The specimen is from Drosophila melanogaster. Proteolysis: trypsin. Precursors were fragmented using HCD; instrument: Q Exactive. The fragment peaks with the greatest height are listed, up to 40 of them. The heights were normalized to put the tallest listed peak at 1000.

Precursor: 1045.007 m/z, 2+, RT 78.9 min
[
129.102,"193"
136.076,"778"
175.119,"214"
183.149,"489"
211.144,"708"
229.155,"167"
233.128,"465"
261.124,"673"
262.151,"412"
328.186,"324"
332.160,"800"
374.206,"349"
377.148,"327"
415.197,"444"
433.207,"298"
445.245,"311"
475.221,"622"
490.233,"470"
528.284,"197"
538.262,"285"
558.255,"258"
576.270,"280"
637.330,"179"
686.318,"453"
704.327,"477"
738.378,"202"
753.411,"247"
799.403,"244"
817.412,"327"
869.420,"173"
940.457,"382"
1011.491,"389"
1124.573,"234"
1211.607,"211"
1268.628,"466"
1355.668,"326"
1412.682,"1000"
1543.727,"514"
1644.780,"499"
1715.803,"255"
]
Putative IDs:
* LPYATMGSGSLAAMTVFESR [0.99]
Theoretical neutral mass: 2088.0020 Da; Backbone bonds with an ion: 17 of 19; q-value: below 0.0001; Order not fixed by the main ion series: L1-P2, F17-E18
What each peak is: y1 (175.119), y2 (262.151), y4 (538.262), y5 (637.330), y6 (738.378), y7 (869.420), y8 (940.457), y9 (1011.491), y10 (1124.573), y11 (1211.607), y12 (1268.628), y13 (1355.668), y14 (1412.682), y15 (1543.727), y16 (1644.780), y17 (1715.803), b2 (211.144), b3 (374.206), b4 (445.245), b5-18 (528.284), a2 (183.149), internal PY-28 (233.128), internal PY (261.124), internal PYA (332.160), internal TMGS (377.148), internal PYAT (433.207), immonium Y (136.076)